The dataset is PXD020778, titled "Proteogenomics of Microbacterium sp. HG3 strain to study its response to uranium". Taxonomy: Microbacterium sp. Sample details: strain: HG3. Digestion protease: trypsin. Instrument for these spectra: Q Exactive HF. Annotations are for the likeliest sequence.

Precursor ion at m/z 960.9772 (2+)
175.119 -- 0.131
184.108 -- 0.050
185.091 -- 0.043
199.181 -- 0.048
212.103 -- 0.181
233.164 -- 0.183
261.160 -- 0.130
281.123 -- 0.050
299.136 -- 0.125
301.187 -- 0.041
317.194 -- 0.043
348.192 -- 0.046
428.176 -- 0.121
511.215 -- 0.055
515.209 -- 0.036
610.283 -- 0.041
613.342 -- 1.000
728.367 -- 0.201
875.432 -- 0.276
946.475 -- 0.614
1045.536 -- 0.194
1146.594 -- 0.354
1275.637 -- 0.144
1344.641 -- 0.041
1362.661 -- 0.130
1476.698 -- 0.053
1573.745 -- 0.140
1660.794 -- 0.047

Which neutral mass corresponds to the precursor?
The calculation (m/z − 1.00728) × 2 returns 1919.940 Da.

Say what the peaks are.
175.119 (y(1)+ +R) | 317.194 (y(3)+ +AA) | 613.342 (y(6)+ +PAQ) | 728.367 (y(7)+ +D) | 875.432 (y(8)+ +F) | 946.475 (y(9)+ +A) | 1045.536 (y(10)+ +V) | 1146.594 (y(11)+ +T) | 1275.637 (y(12)+ +E) | 1362.661 (y(13)+ +S) | 1573.745 (y(15)+ +PN) | 1660.794 (y(16)+ +S) | 261.160 (b(2)+ +FL) | 348.192 (b(3)+ +S) | 1476.698 (b(14)+) | 1344.641 (y(13)-H2O+) | 233.164 (a(2)+) | 184.108 (internal PN-CO) | 185.091 (internal SP) | 212.103 (internal PN) | 281.123 (internal SPN-H2O) | 299.136 (internal SPN) | 428.176 (internal PNSE)

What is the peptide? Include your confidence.
FLSPNSETVAFDPAQAAR
Reliability: 99%
Other candidates: none found

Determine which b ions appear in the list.
b2, b3 and b14.

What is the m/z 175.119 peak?
m/z 175.119 is labelled y(1)+, which refers to the last residue (R), charge 1+.